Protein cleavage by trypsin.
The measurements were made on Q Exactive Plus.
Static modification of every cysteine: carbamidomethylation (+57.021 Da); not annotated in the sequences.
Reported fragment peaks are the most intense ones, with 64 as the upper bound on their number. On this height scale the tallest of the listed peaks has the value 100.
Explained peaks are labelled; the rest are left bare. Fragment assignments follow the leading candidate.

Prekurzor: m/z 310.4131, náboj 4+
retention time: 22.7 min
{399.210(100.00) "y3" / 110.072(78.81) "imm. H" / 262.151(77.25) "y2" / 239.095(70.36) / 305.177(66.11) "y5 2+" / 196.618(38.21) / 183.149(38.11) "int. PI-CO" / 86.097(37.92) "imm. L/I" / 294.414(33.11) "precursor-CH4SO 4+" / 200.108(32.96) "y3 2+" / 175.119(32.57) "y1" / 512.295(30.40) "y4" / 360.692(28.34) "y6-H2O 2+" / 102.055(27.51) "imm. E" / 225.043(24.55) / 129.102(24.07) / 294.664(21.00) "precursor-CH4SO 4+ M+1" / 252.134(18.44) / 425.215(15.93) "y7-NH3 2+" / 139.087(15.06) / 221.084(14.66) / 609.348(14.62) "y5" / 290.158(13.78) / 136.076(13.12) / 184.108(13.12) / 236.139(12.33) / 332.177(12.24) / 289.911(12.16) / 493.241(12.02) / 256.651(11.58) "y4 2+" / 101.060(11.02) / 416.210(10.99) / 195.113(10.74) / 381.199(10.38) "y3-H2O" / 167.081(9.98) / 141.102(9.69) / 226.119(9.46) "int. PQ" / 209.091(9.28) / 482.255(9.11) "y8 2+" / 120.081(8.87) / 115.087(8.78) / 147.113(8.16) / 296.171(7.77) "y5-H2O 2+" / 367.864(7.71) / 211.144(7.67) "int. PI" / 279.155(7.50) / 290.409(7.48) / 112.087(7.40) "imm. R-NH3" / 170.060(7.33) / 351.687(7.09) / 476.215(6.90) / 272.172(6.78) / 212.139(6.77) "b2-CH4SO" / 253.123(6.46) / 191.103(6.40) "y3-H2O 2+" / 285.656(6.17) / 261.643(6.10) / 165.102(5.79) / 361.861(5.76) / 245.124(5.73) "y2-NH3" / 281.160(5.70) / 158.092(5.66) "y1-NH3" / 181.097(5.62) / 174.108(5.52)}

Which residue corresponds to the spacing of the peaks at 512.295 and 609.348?
Observed 97.053, residue mass 97.053, matched to proline (P).

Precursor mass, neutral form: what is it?
Multiplying (m/z − 1.00728) by 4 gives a neutral mass of 1237.623 Da.

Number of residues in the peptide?
Length: 10 residues.

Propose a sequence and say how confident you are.
  M[Oxidation]KPQEPIHSR (0.99)

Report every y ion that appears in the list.
y1, y2, y3, y4, y5 and y8.

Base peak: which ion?
The ion at m/z 399.210 is y3, corresponding to the last 3 residues (HSR), charge 1+.

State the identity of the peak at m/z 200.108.
Assignment for m/z 200.108: y3 2+, i.e. the last 3 residues (HSR), charge 2+.